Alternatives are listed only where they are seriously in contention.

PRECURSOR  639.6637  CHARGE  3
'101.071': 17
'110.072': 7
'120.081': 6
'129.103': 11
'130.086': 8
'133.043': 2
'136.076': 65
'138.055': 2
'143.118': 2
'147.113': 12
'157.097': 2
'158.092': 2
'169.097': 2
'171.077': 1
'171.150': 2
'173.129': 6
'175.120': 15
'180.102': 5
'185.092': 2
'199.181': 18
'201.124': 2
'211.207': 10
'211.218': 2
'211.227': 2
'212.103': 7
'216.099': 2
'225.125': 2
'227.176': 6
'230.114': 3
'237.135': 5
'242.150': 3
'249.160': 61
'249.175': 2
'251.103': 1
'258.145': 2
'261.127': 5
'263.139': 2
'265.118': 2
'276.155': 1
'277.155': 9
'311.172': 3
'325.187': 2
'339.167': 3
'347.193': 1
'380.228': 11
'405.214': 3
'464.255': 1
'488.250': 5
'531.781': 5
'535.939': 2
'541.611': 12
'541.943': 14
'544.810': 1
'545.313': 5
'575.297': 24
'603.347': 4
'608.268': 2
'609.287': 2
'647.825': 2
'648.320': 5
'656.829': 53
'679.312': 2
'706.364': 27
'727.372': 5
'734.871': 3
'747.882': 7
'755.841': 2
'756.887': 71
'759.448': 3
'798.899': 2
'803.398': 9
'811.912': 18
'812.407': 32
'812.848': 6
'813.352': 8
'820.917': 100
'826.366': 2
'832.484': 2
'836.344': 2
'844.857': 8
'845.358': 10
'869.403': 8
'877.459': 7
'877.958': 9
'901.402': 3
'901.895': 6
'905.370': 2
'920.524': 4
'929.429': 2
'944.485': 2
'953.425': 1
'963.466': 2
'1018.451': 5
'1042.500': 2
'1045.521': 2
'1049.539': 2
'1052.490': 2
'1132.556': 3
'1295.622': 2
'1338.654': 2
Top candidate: YIQTVYSTSDRSVIER
Match confidence: 0.99
Chemical formula: C83H133N23O29 | Precursor error: +2.8 ppm | Explained intensity: 69% | Cleavages seen: 10 of 15 | Protein match: Sciellin (SCEL, O95171) | Species: Homo sapiens | Residues whose order the peaks leave open: T8-D10, S12-E15
Ions assigned:
immonium Q	101.071
immonium Y	136.076
y1-NH3	158.092
int. TV-CO	173.129
y1	175.120
int. TV	201.124
int. QT-H2O	212.103
int. QT	230.114
int. IQ	242.150
a2	249.160
int. YS	251.103
int. VY	263.139
b2	277.155
y6++	380.228
b3	405.214
b4-H2O	488.250
y9++	531.781
y10++	575.297
y5	603.347
y11-H2O++	647.825
y11-NH3++	648.320
y11++	656.829
y12++	706.364
y13-H2O++	747.882
y13++	756.887
y6	759.448
b14-NH3++	798.899
y14-H2O++	811.912
y14-NH3++	812.407
y14++	820.917
y15++	877.459
y15++ 13C	877.958
y8-NH3	944.485
y9-NH3	1045.521
y10-NH3	1132.556
y11-NH3	1295.622

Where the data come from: Sample from Homo sapiens. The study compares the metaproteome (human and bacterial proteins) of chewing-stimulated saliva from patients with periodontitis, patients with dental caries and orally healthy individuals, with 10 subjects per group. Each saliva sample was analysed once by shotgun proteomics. Conditions of this sample: material: stimulated saliva; extract: LysC and trypsin digest; method: nano-LC C18 reversed phase, Q Exactive HF, top12 DDA HCD. The peptides result from digestion with trypsin. Fragmentation mode: HCD.